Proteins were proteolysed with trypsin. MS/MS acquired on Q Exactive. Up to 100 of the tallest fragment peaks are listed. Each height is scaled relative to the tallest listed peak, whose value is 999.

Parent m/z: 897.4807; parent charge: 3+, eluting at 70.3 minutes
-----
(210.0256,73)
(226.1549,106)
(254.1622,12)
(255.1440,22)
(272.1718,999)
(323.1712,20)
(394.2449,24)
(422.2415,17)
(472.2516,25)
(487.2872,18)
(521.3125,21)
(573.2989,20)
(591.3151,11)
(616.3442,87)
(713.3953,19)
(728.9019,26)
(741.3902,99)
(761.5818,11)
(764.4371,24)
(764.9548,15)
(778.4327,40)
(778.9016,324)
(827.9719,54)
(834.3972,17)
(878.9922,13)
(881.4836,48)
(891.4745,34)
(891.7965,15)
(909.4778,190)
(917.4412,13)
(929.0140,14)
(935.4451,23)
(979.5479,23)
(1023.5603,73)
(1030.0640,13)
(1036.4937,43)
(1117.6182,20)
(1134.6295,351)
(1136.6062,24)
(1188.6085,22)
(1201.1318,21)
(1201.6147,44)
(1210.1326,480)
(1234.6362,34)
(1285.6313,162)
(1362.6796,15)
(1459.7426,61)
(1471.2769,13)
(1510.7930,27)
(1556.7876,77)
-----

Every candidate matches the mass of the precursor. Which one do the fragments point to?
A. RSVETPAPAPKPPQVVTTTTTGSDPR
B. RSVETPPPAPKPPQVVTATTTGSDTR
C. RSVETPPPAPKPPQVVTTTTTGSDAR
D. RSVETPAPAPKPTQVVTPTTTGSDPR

Answer: A
The matched b and y ions number 23 for A, 2 for B, 2 for C and 16 for D.

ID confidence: probable, 90%
Assignments: 272.1718 (y2), 834.3972 (y8), 935.4451 (y9), 1036.4937 (y10), 1234.6362 (y12), 1362.6796 (y13), 1459.7426 (y14), 1556.7876 (y15), 778.9016 (y15++), 891.4745 (y17++), 472.2516 (b4), 573.2989 (b5), 741.3902 (b7), 909.4778 (b9), 1134.6295 (b11), 616.3442 (b12++), 728.9019 (b14++), 778.4327 (b15++), 827.9719 (b16++), 929.0140 (b18++), 979.5479 (b19++), 1030.0640 (b20++), 1210.1326 (b24++), 254.1622 (y2-H2O), 255.1440 (y2-NH3), 917.4412 (y9-H2O), 1201.1318 (b24-H2O++), 1201.6147 (b24-NH3++), 713.3953 (a7), 881.4836 (a9), 891.7965 (precursor-NH3+++), 226.1549 (int PK), 323.1712 (int PPQ), 394.2449 (int PAPK), 422.2415 (int PPQV), 521.3125 (int PPQVV)